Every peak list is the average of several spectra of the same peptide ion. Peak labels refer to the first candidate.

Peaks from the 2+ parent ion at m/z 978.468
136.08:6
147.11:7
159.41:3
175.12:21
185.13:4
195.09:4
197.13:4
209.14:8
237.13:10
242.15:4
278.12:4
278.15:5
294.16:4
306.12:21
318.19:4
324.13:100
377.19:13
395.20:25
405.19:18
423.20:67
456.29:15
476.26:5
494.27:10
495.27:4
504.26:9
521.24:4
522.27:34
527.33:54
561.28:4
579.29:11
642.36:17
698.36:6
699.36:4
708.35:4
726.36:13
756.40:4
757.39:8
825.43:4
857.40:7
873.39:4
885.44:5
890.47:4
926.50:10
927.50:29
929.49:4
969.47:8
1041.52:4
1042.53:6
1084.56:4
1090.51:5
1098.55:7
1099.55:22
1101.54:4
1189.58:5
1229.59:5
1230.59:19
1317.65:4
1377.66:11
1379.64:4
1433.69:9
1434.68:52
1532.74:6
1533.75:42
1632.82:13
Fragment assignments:
175.12 y1
456.29 y4
527.33 y5
642.36 y6
757.39 y7
927.50 y9
1042.53 y10
1099.55 y11
1230.59 y12
1377.66 y13
1434.68 y14
1533.75 y15
1632.82 y16
885.44 y17^2+
324.13 b3
423.20 b4
522.27 b5
579.29 b6
726.36 b7
857.40 b8
306.12 b3-H2O
405.19 b4-H2O
504.26 b5-H2O
561.28 b6-H2O
708.35 b7-H2O
395.20 a4
494.27 a5
698.36 a7
969.47 p-H2O^2+
185.13 int(AL)
195.09 int(GH)
209.14 int(HV-CO)
237.13 int(HV)
294.16 int(GHV)
495.27 a5 M+1
Possible identities: {"EGHVVGFMGDGIN[+0.9840]DAPALR": 0.99}
Calculated monoisotopic mass: 1954.9207 Da; Explained intensity: 82%; Bond coverage: 14 of 18; Protein match: Magnesium-transporting ATPase, P-type 1 (mgtA, P0ABB8); Location: 632-650; Protein's organism: Escherichia coli

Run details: The sample comes from Escherichia coli. These are HCD spectra.